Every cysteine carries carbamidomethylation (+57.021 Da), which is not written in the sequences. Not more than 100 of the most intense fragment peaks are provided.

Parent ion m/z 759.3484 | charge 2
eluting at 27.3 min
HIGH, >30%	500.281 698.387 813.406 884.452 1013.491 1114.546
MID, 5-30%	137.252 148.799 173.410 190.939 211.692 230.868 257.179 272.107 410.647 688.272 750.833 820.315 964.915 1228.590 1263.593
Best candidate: ASMNTEADPTPLDR
Confidence: very high, 99%
Modifications: none | Error: -0.3 ppm | Backbone bonds with an ion: 7 of 13 | Taxon: Ferrimicrobium acidiphilum | Neutral mass: 1516.682 Da
What each peak is: 500.281: y(4), 698.387: y(6), 813.406: y(7), 884.452: y(8), 1013.491: y(9), 1114.546: y(10), 1228.590: y(11), 820.315: b(8), 272.107: b(3)-H2O, 688.272: b(7)-NH3, 750.833: prec-NH3 2+

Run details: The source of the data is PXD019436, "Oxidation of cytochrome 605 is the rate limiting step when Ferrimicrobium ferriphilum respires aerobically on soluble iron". The origin of the sample is Ferrimicrobium acidiphilum DSM 19497. Conditions of this sample: strain: DSM 19497; material: cells. Digestion of the proteins employed trypsin. Measured on Orbitrap Fusion (HCD).